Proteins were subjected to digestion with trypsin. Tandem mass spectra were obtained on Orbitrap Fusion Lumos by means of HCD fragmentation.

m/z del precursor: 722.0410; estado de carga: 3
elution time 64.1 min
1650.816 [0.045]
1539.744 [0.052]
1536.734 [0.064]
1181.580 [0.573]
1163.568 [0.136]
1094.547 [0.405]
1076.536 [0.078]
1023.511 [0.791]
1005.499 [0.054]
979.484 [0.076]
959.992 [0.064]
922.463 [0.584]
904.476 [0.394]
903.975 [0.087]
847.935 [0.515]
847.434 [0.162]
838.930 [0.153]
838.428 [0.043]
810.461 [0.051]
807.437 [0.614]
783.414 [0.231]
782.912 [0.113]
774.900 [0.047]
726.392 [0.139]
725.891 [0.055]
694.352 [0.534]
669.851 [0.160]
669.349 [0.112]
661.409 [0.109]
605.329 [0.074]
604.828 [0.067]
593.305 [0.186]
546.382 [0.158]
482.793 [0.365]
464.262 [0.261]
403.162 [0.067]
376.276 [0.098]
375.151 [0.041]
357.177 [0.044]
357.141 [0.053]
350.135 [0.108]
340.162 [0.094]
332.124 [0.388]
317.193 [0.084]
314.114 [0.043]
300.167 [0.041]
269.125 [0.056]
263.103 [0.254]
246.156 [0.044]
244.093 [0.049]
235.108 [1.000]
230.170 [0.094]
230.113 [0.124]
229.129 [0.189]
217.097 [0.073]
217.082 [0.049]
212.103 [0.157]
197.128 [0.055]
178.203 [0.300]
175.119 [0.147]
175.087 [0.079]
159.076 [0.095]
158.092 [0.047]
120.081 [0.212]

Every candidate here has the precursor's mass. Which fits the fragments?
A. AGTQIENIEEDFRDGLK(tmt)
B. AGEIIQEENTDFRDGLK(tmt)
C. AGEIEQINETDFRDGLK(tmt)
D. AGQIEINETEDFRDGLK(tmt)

A

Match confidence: confident
Peak annotations:
| m/z | ion |
|---|---|
| 376.276 | y1+ |
| 546.382 | y3+ |
| 661.409 | y4+ |
| 482.793 | y6++ |
| 604.828 | y8++ |
| 669.349 | y9++ |
| 725.891 | y10++ |
| 782.912 | y11++ |
| 847.434 | y12++ |
| 903.975 | y13++ |
| 230.113 | b3+ |
| 838.428 | y12-H2O++ |
| 212.103 | b3-H2O+ |
| 340.162 | b4-H2O+ |
| 120.081 | F immonium |
| 230.170 | intact tag |
| 605.329 | y8++ isotope |
| 669.851 | y9++ isotope |